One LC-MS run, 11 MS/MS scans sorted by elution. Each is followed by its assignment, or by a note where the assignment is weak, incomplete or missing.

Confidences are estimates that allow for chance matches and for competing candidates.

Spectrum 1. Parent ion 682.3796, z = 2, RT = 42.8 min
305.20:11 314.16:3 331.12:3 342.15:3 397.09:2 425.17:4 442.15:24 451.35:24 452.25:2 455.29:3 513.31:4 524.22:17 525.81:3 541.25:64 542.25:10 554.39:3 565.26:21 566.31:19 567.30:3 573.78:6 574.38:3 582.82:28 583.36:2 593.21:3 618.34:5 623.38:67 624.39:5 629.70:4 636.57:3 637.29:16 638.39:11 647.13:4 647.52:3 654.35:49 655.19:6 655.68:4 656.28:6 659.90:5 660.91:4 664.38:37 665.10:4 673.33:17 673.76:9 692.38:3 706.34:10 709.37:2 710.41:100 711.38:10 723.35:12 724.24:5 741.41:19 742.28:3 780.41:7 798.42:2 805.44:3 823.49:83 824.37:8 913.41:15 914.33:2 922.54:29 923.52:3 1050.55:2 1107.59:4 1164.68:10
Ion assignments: no ion series assigned
Match: no confident match

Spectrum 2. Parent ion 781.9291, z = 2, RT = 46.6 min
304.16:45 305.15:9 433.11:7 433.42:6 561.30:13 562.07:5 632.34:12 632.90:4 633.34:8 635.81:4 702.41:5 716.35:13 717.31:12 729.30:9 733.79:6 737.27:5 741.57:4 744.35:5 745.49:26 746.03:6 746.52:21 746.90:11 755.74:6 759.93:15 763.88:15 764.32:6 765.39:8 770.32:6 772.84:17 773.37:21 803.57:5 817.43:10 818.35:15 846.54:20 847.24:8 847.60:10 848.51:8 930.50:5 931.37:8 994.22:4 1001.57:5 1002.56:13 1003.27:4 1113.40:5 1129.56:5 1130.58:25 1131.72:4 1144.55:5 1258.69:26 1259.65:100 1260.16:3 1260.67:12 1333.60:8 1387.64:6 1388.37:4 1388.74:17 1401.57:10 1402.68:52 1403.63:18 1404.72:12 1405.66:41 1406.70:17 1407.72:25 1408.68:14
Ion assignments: no ion series assigned
Match: no peptide assigned

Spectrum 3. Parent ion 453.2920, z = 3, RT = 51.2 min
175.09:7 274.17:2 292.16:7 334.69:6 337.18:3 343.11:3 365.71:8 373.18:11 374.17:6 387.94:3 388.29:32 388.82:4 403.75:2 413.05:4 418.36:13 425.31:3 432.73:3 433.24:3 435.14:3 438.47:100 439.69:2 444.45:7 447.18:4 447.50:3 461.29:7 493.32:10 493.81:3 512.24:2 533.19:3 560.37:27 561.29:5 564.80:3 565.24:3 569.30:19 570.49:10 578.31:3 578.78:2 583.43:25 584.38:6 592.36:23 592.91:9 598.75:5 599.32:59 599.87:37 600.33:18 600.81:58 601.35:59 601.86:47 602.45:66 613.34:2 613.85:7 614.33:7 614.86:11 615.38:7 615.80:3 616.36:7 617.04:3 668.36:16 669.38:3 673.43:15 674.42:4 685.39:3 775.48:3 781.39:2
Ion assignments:
ion	m/z
y1	175.09
y3	373.18
y6	685.39
b2	461.29
b3	560.37
b4	673.43
b7++	493.32
b9++	592.36
y5-NH3	569.30
y6-NH3	668.36
b9-H2O++	583.43
b3 isotope	561.29
y6-NH3 isotope	669.38
b4 isotope	674.42
Match: (+304.21)-GVVIVGRPTR
Estimated confidence: 0.55
Alternatives: anything else - 0.45

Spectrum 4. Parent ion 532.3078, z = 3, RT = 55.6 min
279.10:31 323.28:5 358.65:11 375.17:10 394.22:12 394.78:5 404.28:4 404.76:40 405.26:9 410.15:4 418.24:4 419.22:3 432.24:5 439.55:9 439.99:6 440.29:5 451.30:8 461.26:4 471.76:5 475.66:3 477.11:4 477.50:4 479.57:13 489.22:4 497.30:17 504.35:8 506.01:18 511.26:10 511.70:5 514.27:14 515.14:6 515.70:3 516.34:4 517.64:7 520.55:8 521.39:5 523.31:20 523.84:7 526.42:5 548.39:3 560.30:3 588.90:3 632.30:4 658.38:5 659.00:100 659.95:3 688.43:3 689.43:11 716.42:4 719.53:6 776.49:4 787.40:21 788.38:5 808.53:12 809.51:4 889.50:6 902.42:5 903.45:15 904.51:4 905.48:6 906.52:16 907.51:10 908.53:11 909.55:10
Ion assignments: no ion series assigned
Match: unidentified

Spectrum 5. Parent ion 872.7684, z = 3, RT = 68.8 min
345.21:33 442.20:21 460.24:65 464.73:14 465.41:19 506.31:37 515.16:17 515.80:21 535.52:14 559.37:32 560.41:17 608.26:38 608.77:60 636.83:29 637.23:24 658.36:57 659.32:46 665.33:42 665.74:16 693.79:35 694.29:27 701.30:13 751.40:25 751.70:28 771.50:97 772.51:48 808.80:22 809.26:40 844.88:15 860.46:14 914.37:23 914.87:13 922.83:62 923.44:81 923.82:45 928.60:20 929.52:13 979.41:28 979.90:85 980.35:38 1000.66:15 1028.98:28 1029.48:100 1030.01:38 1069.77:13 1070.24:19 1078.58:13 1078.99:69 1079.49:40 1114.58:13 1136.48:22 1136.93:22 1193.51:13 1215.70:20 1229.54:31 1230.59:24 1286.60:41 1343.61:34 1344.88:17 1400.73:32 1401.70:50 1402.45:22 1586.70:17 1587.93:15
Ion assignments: no ion series assigned
Match: no confident match

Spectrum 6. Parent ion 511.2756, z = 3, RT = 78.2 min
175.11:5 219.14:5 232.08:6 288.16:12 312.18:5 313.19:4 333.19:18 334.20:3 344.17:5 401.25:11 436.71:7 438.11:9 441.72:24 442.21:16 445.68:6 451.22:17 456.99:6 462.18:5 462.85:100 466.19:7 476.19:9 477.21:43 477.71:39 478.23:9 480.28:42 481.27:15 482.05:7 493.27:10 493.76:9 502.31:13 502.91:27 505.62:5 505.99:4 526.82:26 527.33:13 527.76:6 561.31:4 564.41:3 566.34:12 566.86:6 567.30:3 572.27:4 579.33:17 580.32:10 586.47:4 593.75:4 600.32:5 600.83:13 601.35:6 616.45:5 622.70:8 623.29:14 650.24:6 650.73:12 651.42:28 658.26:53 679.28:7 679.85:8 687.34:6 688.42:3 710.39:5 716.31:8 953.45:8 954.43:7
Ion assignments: no ion series assigned
Match: unassigned

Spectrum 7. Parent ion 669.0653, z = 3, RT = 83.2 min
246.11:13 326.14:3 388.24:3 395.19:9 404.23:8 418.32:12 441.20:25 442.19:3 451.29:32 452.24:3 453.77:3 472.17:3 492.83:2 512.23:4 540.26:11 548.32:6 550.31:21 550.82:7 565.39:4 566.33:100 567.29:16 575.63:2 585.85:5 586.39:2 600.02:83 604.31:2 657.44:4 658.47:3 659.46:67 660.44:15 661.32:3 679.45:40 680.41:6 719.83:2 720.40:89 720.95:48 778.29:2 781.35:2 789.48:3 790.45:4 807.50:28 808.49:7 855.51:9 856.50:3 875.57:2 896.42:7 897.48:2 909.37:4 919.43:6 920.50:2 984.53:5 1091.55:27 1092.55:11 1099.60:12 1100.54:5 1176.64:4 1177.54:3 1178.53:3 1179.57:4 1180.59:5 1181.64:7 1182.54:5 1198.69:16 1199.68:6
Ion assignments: no ion series assigned
Match: not identified

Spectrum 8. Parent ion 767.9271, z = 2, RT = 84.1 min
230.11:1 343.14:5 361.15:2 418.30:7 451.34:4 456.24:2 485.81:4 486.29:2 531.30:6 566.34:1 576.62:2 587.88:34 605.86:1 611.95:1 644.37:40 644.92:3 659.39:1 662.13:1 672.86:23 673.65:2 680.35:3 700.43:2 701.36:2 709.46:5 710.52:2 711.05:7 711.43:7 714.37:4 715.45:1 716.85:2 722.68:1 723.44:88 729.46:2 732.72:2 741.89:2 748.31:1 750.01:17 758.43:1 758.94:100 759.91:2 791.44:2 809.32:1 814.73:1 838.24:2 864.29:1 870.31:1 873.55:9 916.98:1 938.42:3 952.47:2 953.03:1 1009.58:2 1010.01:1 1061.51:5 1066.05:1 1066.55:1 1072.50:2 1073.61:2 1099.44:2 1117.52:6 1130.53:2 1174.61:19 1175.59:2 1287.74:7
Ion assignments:
ion	m/z
y11	1117.52
b1	418.30
b7	1061.51
b8	1174.61
b9	1287.74
y4-H2O	343.14
prec-H2O++	758.94
b8 isotope	1175.59
Match: (+304.21)-LPAESC(+57.02)VILGTA
Estimated confidence: 0.90
Alternatives: n/a
Species: Streptomyces formicae

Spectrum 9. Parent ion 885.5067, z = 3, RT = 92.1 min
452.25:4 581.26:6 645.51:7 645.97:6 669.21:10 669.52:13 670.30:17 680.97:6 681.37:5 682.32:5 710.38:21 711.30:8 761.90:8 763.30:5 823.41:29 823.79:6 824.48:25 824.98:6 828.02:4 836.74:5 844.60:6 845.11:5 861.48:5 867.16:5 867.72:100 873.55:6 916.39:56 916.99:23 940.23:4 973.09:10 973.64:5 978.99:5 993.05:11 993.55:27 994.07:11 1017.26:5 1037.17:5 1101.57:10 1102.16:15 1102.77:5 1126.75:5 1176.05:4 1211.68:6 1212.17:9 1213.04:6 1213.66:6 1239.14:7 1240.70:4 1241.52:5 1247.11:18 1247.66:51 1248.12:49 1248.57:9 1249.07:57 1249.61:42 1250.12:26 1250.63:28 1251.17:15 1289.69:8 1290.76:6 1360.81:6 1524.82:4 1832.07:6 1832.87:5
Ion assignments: no ion series assigned
Match: no reliable match

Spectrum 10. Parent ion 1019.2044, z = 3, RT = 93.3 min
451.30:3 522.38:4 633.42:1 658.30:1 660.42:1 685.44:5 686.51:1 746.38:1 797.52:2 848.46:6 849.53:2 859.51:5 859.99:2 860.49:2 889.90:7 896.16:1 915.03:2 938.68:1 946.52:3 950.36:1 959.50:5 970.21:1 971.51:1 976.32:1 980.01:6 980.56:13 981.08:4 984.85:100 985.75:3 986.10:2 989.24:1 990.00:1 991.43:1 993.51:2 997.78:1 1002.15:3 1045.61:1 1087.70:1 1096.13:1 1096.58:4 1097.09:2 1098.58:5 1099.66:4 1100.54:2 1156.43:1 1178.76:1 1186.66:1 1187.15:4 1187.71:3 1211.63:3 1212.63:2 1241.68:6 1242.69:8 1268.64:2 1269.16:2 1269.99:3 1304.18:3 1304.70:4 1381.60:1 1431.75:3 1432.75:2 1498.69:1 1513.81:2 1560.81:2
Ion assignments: no ion series assigned
Match: not identified

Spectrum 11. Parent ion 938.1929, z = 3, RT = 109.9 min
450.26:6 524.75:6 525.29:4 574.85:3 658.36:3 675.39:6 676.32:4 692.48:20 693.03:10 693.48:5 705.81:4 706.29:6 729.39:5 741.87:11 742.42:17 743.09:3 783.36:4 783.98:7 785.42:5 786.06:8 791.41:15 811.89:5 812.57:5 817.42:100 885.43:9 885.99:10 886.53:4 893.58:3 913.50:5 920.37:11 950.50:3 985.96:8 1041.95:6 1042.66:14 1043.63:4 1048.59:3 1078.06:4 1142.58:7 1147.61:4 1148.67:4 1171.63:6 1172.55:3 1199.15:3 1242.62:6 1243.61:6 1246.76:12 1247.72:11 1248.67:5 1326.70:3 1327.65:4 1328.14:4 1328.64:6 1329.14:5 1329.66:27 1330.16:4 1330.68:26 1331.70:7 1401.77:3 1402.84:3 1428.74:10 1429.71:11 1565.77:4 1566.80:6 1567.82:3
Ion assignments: no ion series assigned
Match: not identified

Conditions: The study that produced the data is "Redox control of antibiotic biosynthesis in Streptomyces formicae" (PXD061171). Sample origin: Streptomyces formicae. Conditions of this sample: material: whole-cell biomass; medium: SFM agar; time: 5 days growth. Peptides were produced with trypsin as the protease. For these measurements the instrument was Orbitrap Eclipse and fragmentation was done by CID. Fragments were measured at unit resolution, so match them within 0.5 m/z.